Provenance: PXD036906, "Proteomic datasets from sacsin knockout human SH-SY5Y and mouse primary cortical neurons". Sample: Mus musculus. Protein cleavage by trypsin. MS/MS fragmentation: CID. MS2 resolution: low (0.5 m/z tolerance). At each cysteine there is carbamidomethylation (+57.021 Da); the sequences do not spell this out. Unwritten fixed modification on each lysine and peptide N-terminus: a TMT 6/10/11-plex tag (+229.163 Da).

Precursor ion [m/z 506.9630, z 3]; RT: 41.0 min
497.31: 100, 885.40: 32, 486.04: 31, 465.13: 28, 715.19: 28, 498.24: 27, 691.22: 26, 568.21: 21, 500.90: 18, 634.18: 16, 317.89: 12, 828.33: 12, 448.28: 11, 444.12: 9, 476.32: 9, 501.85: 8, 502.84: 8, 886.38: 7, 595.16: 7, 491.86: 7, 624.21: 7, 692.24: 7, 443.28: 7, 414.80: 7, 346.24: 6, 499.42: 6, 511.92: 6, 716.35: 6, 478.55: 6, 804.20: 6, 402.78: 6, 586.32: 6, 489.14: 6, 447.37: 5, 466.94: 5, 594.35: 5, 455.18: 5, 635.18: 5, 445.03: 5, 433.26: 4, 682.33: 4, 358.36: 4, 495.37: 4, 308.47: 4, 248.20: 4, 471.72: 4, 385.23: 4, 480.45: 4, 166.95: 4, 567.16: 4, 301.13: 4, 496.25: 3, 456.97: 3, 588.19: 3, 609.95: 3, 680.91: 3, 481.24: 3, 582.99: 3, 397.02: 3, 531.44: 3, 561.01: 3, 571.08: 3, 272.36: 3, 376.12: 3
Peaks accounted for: y4 497.31; b7 885.40; b5 715.19; y4 iso1 498.24; y6 691.22; b4 568.21; precursor-18^3 500.90; y5 634.18; y8^3 or y5^2 317.89; b6 828.33; y8^2 476.32; b7 iso1 886.38; b10^2 624.21; y6 iso1 692.24; y6^2 346.24; b5 iso1 716.35; y7^2 402.78; b3 455.18; y5 iso1 635.18; b1 301.13
Shortlist:
  APGIFLGHPQPR | high, 99%
Molecular formula: C68[13C]4H112N19[15N]O16
Calculated mass: 1517.8670 Da
Mass error: +0.1 ppm
Matched intensity: 57%
Bond coverage: 8 of 11
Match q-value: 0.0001
Taxon: Mus musculus